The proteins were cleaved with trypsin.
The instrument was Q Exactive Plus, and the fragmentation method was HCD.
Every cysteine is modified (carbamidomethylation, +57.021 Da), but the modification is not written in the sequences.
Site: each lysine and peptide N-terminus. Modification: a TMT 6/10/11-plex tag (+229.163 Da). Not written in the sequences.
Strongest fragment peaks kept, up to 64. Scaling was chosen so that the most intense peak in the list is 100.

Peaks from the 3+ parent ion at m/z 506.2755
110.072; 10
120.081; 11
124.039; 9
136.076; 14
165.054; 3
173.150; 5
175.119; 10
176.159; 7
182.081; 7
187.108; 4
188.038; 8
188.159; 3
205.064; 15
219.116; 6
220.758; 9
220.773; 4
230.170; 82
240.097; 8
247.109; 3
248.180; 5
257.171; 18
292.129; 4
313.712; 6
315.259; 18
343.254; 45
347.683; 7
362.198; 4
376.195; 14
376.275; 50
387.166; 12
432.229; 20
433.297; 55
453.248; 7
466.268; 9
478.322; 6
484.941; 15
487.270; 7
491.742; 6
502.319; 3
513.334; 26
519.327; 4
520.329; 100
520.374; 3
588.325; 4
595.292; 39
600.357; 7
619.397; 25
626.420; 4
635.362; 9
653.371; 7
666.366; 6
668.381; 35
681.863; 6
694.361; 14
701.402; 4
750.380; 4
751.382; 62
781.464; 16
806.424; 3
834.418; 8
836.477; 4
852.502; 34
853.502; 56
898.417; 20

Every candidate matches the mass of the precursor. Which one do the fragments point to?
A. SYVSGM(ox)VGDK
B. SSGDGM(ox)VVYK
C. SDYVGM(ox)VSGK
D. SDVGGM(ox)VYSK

C

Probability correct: 99%
Labelled peaks: [(376.28, "y1"), (433.30, "y2"), (520.33, "y3"), (619.40, "y4"), (432.23, "b2"), (595.29, "b3"), (694.36, "b4"), (751.38, "b5"), (898.42, "b6"), (502.32, "y3-H2O"), (806.42, "y6-NH3"), (453.25, "y7-NH3++"), (834.42, "b6-CH4SO"), (666.37, "a4"), (484.94, "precursor-CH4SO+++"), (136.08, "Y immonium"), (230.17, "cleaved tag")]